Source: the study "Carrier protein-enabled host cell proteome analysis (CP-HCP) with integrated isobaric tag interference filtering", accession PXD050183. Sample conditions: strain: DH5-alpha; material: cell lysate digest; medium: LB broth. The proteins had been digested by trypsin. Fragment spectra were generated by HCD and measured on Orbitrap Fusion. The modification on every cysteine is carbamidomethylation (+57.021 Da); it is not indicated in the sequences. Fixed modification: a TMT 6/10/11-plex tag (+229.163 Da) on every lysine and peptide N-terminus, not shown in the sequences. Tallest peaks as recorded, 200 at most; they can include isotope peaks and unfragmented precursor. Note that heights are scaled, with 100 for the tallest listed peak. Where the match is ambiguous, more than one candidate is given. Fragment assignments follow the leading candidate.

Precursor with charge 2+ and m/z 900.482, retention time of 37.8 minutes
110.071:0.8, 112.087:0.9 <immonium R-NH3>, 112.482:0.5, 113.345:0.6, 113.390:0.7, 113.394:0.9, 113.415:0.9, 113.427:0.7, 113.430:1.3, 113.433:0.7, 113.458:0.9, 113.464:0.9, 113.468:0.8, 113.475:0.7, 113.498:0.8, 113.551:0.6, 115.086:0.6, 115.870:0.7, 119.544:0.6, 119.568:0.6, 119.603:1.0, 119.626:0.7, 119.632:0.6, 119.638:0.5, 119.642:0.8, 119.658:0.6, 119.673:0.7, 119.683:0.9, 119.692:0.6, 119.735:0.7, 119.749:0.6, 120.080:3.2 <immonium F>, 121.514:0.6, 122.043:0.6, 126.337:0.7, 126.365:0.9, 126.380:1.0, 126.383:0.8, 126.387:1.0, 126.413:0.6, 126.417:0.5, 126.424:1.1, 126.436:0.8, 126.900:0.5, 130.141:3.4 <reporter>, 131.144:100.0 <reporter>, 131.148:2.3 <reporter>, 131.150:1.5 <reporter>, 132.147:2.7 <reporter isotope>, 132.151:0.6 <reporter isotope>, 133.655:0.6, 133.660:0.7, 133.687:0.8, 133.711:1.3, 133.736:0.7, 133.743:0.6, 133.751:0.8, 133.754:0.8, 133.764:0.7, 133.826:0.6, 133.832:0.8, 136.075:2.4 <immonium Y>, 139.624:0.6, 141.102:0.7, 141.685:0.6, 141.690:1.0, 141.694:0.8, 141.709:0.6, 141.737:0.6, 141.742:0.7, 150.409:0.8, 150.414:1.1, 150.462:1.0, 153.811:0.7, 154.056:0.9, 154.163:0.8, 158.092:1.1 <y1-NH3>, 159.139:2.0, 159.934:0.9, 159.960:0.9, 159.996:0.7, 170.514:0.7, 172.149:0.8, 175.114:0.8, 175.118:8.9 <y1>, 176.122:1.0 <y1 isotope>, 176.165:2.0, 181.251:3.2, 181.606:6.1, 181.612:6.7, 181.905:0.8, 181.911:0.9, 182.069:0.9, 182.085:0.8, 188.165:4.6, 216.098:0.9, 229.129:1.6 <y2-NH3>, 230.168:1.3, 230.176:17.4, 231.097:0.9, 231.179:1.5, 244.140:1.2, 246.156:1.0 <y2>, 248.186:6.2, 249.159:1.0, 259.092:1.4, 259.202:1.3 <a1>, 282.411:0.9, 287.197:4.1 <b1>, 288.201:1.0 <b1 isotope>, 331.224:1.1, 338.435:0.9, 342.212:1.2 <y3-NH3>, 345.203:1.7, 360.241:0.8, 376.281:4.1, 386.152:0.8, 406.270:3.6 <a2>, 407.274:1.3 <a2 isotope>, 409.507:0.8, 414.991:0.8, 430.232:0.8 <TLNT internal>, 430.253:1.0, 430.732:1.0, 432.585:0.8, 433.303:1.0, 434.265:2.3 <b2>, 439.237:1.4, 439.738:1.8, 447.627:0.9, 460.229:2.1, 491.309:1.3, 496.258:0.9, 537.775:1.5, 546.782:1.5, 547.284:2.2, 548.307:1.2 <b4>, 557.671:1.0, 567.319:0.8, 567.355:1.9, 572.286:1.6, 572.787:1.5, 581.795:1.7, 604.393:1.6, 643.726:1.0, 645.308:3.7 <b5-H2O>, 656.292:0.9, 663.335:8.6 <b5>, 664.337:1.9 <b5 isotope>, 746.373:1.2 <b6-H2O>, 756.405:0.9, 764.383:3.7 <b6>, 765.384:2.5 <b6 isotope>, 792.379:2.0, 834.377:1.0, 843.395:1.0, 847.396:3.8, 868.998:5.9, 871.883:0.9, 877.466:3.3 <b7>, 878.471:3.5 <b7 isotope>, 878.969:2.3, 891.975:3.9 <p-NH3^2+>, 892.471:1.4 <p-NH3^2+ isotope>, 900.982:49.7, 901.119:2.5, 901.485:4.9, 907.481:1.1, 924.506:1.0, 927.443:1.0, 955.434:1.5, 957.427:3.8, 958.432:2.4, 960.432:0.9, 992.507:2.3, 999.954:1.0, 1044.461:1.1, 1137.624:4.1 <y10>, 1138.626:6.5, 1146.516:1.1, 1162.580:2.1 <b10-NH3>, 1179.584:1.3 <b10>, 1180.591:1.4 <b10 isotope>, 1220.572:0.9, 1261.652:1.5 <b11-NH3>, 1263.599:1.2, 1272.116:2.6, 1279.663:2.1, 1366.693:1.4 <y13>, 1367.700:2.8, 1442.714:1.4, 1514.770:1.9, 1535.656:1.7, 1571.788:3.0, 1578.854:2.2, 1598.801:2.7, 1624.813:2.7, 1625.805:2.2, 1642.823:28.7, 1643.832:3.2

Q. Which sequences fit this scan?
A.
1) GFGGDTLNTSVYIAR, probability 99%

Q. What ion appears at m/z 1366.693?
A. The annotation at m/z 1366.693 is y13, which stands for the last 13 residues (GGDTLNTSVYIAR), charge 1+.